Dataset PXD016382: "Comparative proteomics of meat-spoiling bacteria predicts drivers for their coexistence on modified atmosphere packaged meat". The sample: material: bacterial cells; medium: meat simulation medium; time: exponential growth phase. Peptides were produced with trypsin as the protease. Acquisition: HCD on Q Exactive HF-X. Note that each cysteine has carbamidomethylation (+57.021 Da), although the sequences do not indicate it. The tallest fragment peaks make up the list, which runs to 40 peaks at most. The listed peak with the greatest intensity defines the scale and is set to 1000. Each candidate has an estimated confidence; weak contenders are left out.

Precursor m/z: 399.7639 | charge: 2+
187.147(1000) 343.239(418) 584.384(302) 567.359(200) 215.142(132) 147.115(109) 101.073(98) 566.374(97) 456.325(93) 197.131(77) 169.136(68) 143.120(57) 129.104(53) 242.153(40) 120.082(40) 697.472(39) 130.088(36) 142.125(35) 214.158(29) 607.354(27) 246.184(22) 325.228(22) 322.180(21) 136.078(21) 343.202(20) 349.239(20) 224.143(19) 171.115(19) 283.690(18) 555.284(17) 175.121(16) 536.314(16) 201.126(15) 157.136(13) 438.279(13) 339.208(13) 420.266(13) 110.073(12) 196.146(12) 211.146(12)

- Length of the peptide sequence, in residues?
  Peptide length = 7 residues.

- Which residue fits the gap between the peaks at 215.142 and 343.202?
  The residue mass of glutamine (Q) is 128.059, which matches the gap of 128.060.

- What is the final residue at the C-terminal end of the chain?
  Lysine (K).

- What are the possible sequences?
  TIQLPVK
Est. probability: 0.99
Alternative assignments: none

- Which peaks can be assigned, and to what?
  187.147 = a2, 343.239 = y3, 584.384 = y5, 567.359 = y5-NH3, 215.142 = b2, 147.115 = y1, 101.073 = imm. Q, 456.325 = y4, 197.131 = b2-H2O, 129.104 = y1-H2O, 242.153 = internal IQ, 697.472 = y6, 130.088 = y1-NH3, 214.158 = internal IQ-CO, 246.184 = y2, 325.228 = y3-H2O, 343.202 = b3, 349.239 = y6^2+, 536.314 = b5-NH3, 438.279 = b4-H2O, 339.208 = internal QLP, 211.146 = internal LP